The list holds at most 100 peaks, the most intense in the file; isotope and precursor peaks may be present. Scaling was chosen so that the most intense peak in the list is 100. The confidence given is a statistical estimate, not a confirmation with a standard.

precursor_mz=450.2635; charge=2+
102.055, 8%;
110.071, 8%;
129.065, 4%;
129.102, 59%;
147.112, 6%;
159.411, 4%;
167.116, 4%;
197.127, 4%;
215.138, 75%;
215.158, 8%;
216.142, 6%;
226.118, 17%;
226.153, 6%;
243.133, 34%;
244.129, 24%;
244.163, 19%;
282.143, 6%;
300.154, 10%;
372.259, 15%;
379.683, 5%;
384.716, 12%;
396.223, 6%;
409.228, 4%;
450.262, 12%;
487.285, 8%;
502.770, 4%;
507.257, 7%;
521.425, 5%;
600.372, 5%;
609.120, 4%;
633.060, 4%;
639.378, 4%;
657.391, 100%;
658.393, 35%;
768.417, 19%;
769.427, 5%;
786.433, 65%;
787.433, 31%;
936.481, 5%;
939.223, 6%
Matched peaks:
* 147.112 = y1 +K
* 244.163 = y2 +P
* 372.259 = y3 +K
* 487.285 = y4 +D
* 600.372 = y5 +L
* 657.391 = y6 +G
* 786.433 = y7 +E
* 243.133 = b2 +IE
* 300.154 = b3 +G
* 129.102 = y1-H2O
* 226.153 = y2-H2O
* 639.378 = y6-H2O
* 768.417 = y7-H2O
* 384.716 = y7-H2O²⁺
* 282.143 = b3-H2O
* 215.138 = a2
* 450.262 = precursor²⁺
* 244.129 = internal DK
* 102.055 = imm E
* 216.142 = a2 iso1
* 658.393 = y6 iso1
* 769.427 = y7-H2O iso1
* 787.433 = y7 iso1
Putative peptide: IEGLDKPK
ID confidence: secure
Next best: nothing close
Modifications: none
Elemental formula: C40H70N10O13
Explained intensity: 85%
Taxon: Blautia producta
Measured neutral mass: 898.512 Da
Order not fixed by the main ion series: none

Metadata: The origin of the sample is Blautia producta ATCC 27340 = DSM 2950. Sample details: strain: DSM 2950; genome: CP039126; material: cells; time: exponential phase; medium: YCFA; extract: low-molecular-weight fraction, basic depletion (ACN/TEAB). Digest: trypsin. Ions fragmented via HCD.